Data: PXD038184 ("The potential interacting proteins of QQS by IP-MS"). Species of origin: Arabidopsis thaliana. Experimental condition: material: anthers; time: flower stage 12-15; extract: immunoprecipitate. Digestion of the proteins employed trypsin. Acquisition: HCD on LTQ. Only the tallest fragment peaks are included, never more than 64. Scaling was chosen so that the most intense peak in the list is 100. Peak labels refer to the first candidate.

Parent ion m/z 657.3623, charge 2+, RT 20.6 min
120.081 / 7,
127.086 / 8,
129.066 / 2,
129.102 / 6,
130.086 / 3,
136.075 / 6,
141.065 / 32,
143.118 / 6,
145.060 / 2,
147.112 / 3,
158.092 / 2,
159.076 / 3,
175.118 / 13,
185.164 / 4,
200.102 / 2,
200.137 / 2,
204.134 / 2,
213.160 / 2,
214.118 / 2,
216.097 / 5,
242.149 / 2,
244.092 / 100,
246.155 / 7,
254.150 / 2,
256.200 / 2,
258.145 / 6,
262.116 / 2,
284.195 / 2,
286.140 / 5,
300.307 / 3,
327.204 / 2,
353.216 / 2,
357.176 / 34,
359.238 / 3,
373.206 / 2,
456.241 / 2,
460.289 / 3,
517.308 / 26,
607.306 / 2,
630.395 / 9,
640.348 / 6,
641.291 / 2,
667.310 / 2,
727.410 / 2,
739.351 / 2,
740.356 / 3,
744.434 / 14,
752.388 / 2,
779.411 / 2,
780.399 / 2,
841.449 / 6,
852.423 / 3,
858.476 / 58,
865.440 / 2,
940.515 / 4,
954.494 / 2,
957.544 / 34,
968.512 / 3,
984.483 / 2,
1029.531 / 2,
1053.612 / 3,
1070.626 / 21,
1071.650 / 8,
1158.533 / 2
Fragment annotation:
* 244.092 = b2
* 858.476 = y8
* 357.176 = b3
* 957.544 = y9
* 141.065 = int GT-H2O
* 517.308 = y5
* 1070.626 = y10
* 744.434 = y7
* 175.118 = y1
* 630.395 = y6
* 246.155 = y2
* 841.449 = y8-NH3
* 216.097 = a2
* 940.515 = y9-NH3
* 185.164 = int LV-CO
* 359.238 = y3
* 460.289 = y4
* 159.076 = int GT
* 129.066 = b1
* 214.118 = int VN
* 213.160 = int LV
* 158.092 = y1-NH3
* 456.241 = b4
* 327.204 = int LVN
* 727.410 = y7-NH3
Hits:
  (cam)-ADLVNNLGTIAR | tentative
  AD(cam)LVNNLGTIAR | doubtful
Localization is not certain.
Observed mass: 1312.710 Da